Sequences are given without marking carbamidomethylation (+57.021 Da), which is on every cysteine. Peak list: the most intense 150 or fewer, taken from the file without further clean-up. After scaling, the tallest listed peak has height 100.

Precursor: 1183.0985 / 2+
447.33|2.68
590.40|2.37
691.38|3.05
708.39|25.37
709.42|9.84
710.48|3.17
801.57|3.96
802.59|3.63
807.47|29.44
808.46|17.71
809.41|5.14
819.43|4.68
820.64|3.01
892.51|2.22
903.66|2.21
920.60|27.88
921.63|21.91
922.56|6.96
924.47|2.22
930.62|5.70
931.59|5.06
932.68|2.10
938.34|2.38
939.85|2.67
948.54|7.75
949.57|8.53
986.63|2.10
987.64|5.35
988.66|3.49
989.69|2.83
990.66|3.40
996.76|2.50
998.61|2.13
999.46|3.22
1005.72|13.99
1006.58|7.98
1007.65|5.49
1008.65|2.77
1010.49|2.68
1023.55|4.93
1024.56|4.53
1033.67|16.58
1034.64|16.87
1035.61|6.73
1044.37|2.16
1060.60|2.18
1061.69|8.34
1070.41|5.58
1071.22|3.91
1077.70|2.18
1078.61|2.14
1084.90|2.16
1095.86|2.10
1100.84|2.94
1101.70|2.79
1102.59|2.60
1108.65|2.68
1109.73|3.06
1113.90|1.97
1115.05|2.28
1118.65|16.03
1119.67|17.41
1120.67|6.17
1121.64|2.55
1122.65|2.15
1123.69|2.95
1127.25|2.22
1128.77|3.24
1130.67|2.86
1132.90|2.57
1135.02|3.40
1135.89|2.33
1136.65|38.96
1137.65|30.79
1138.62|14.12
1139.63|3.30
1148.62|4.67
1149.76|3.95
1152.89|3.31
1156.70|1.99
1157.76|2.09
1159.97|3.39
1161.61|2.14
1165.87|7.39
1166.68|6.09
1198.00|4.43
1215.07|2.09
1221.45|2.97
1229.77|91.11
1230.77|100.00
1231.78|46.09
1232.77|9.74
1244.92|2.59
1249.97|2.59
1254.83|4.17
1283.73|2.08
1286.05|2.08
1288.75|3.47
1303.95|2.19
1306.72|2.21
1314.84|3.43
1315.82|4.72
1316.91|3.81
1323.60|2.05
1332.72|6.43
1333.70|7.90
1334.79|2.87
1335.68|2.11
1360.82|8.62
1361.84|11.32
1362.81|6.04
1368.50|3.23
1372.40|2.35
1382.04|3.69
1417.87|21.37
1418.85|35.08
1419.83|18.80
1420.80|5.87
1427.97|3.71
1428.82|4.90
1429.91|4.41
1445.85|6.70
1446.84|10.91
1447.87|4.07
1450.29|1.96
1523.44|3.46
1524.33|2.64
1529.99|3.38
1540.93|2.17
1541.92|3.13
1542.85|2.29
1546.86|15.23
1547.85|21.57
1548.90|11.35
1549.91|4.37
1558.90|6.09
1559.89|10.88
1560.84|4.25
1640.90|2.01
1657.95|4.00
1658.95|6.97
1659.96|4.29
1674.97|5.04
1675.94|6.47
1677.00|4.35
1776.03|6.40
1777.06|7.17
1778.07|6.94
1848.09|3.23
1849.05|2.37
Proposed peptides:
* LIEYATQEGMPVIIVCTSGGAR [99%]
Modified residues: only the fixed ones | Monoisotopic mass: 2364.1818 Da | Mass error: +0.3 ppm | Intensity explained: 42% | Bond coverage: 11 of 21 | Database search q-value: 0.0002 | Taxon: Chlamydomonas reinhardtii | Observed mass: 2364.182 Da | Residues the ladder does not order: L1-A5, P11-V12, C16-T17, S18-R22
Fragment annotation:
y12 1229.77
b10 1136.65
b10 iso1 1137.65
y8 807.47
y9 920.60
y7 708.39
y14 1417.87
y8 iso1 808.46
b10-NH3 1119.67
y10 1033.67
b10-H2O 1118.65
y15 1546.86
b9 or y19^2 1005.72
y7 iso1 709.42
y13 1360.82
b8 948.54
y17 iso1 1777.06
b13 1445.85
y16 iso1 1675.94
b12 1332.72
y17 1776.03
b10-NH3 iso1 1120.67
b14 1558.90
b8-H2O 930.62
b9-H2O 987.64
y16 1674.97
b13-NH3 1428.82
b12-NH3 1315.82
b13-NH3 iso1 1429.91
b7-H2O 801.57
b12-NH3 iso1 1316.91
b12-H2O 1314.84
b14-NH3 1541.92
y5 447.33
a10 1108.65
b5 590.40
b14-NH3 iso1 1542.85
b14-H2O 1540.93

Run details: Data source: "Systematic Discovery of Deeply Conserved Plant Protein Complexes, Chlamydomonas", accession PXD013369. The sample analysed here came from Chlamydomonas reinhardtii. Sample conditions: run type: fraction series; strain: UTEX 2337 (cell wall-less); material: whole cells; extract: nuclear extract (CelLytic PN kit); method: size exclusion fractionation (BioSep-SEC-s4000), Orbitrap Fusion; fraction: 27. The proteins were cleaved with trypsin. The fragment scans are low resolution (about ±0.5 m/z).